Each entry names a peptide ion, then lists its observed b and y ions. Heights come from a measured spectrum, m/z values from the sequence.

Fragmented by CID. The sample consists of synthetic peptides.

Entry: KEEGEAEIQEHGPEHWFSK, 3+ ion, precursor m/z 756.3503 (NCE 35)
222.608,1 [b4++]
234.145,4 [y2+]
258.145,4 [b2+]
284.150,1 [y4++]
287.129,1 [b5++]
381.213,10 [y3+]
387.169,5 [b7++]
387.187,5 [b3+]
417.201,1 [y6++]
444.209,1 [b4+]
465.727,1 [y7++]
494.238,7 [y8++]
507.741,1 [b9++]
562.767,25 [y9++]
567.293,15 [y4+]
572.262,3 [b10++]
573.251,4 [b5+]
627.289,16 [y10++]
640.791,21 [b11++]
644.289,5 [b6+]
669.302,19 [b12++]
691.318,4 [y11++]
704.352,21 [y5+]
717.828,3 [b13++]
747.860,42 [y12++]
773.331,12 [b7+]
782.350,6 [b14++]
812.381,8 [y13++]
833.394,2 [y6+]
847.900,20 [y14++]
850.879,25 [b15++]
886.415,10 [b8+]
912.421,7 [y15++]
930.447,24 [y7+]
940.932,40 [y16++]
943.919,16 [b16++]
987.468,44 [y8+]
1005.453,62 [y17++]
1014.474,7 [b9+]
1017.453,36 [b17++]
1060.969,56 [b18++]
1069.974,100 [y18++]
1124.527,11 [y9+]
1143.516,16 [b10+]
1253.570,4 [y10+]
1280.575,5 [b11+]
1337.597,2 [b12+]
1381.628,2 [y11+]
1434.650,1 [b13+]
1494.712,1 [y12+]
1563.692,1 [b14+]
1623.755,1 [y13+]
1694.792,1 [y14+]

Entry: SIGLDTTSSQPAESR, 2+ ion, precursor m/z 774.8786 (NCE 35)
258.145,3 [b3+]
262.151,9 [y2+]
371.229,3 [b4+]
387.691,1 [y7++]
391.194,4 [y3+]
431.207,1 [y8++]
462.231,2 [y4+]
481.731,1 [y9++]
486.256,5 [b5+]
559.283,100 [y5+]
587.304,3 [b6+]
589.768,1 [y11++]
646.310,2 [y12++]
674.821,8 [y13++]
687.342,18 [y6+]
688.351,9 [b7+]
731.363,1 [y14++]
774.374,1 [y7+]
775.383,1 [b8+]
861.406,33 [y8+]
862.415,15 [b9+]
962.454,21 [y9+]
990.474,28 [b10+]
1063.501,18 [y10+]
1087.527,2 [b11+]
1158.564,2 [b12+]
1178.528,21 [y11+]
1287.606,8 [b13+]
1291.612,1 [y12+]
1348.634,4 [y13+]
1374.638,1 [b14+]

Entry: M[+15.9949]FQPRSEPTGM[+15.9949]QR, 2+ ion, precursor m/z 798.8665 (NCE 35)
295.111,9 [b2+]
303.178,9 [y2+]
417.692,4 [y7++]
423.170,19 [b3+]
450.213,2 [y3+]
507.234,8 [y4+]
520.222,1 [b4+]
539.259,6 [y9++]
545.753,2 [b9++]
587.785,26 [y10++]
647.781,2 [b11++]
651.815,19 [y11++]
676.324,10 [b5+]
705.335,100 [y6+]
711.811,10 [b12++]
763.356,15 [b6+]
834.377,7 [y7+]
892.398,89 [b7+]
921.409,16 [y8+]
989.451,3 [b8+]
1090.499,10 [b9+]
1147.520,2 [b10+]
1294.555,8 [b11+]
1422.614,7 [b12+]

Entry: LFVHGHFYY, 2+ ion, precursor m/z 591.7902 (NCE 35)
182.081,3 [y1+]
249.147,1 [b4++]
261.160,10 [b2+]
315.140,1 [y4++]
345.145,17 [y2+]
346.187,2 [b6++]
360.228,2 [b3+]
412.180,3 [y6++]
419.722,18 [b7++]
461.714,13 [y7++]
492.213,7 [y3+]
497.287,6 [b4+]
501.253,100 [b8++]
535.248,6 [y8++]
554.309,1 [b5+]
629.272,1 [y4+]
686.293,8 [y5+]
691.367,14 [b6+]
823.352,15 [y6+]
838.436,29 [b7+]
922.421,12 [y7+]
1001.499,7 [b8+]
1069.489,1 [y8+]

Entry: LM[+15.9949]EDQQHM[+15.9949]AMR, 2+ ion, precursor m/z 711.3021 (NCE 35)
261.127,22 [b2+]
377.197,15 [y3+]
390.169,5 [b3+]
395.178,11 [y6++]
505.196,26 [b4+]
524.232,36 [y4+]
581.242,22 [y9++]
633.255,69 [b5+]
661.291,100 [y5+]
761.313,6 [b6+]
898.372,37 [b7+]
917.408,34 [y7+]
1045.408,29 [b8+]
1247.485,30 [b10+]

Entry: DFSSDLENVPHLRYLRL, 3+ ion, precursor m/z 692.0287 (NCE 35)
201.147,1 [y3++]
263.103,4 [b2+]
288.203,1 [y2+]
350.135,2 [b3+]
360.729,1 [y5++]
401.287,1 [y3+]
417.271,1 [y6++]
437.167,1 [b4+]
485.801,1 [y7++]
534.327,29 [y8++]
552.194,2 [b5+]
564.350,1 [y4+]
583.861,4 [y9++]
621.275,1 [b11++]
640.883,16 [y10++]
665.278,5 [b6+]
705.404,23 [y11++]
720.452,1 [y5+]
755.868,1 [b13++]
761.946,22 [y12++]
794.320,2 [b7+]
819.460,20 [y13++]
837.400,1 [b14++]
862.976,39 [y14++]
906.492,100 [y15++]
970.594,1 [y7+]
971.992,1 [b16++]
1007.432,6 [b9+]
1067.647,1 [y8+]
1104.484,1 [b10+]
1166.716,1 [y9+]
1241.543,1 [b11+]
1280.759,1 [y10+]
1354.627,1 [b12+]

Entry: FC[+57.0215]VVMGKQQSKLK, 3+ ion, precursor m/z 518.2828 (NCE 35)
147.113,1 [y1+]
238.166,1 [y4++]
260.197,1 [y2+]
302.195,1 [y5++]
308.106,17 [b2+]
366.224,1 [y6++]
388.292,1 [y3+]
407.175,7 [b3+]
430.272,1 [y7++]
458.782,8 [y8++]
475.324,2 [y4+]
475.733,2 [b8++]
506.243,5 [b4+]
524.303,3 [y9++]
539.762,1 [b9++]
573.837,27 [y10++]
583.278,1 [b10++]
603.382,2 [y5+]
623.371,100 [y11++]
637.284,1 [b5+]
647.326,1 [b11++]
694.305,3 [b6+]
703.386,19 [y12++]
703.868,19 [b12++]
731.441,2 [y6+]
822.400,1 [b7+]
859.536,1 [y7+]
916.557,1 [y8+]
950.459,1 [b8+]
1047.598,1 [y9+]
1078.517,1 [b9+]
1146.666,1 [y10+]
1165.549,1 [b10+]
1293.644,1 [b11+]

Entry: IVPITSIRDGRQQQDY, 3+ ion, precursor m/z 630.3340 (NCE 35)
182.081,1 [y1+]
213.160,7 [b2+]
297.108,1 [y2+]
310.213,1 [b3+]
419.196,1 [y6++]
423.297,1 [b4+]
425.167,1 [y3+]
440.784,1 [b8++]
498.298,1 [b9++]
524.344,1 [b5+]
583.271,1 [y9++]
611.376,1 [b6+]
639.813,1 [y10++]
681.284,1 [y5+]
683.329,1 [y11++]
724.460,1 [b7+]
733.853,5 [y12++]
790.395,1 [y13++]
796.947,2 [b14++]
837.385,1 [y6+]
838.921,100 [y14++]
854.460,2 [b15++]
880.561,1 [b8+]
888.455,1 [y15++]
894.406,1 [y7+]
995.588,1 [b9+]
1009.433,1 [y8+]

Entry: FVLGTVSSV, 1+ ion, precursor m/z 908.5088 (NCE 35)
292.150,2 [y3+]
360.228,5 [b3+]
391.219,3 [y4+]
417.250,3 [b4+]
492.266,8 [y5+]
518.297,22 [b5+]
549.288,19 [y6+]
617.366,96 [b6+]
662.372,100 [y7+]
704.398,33 [b7+]
761.440,1 [y8+]
791.430,40 [b8+]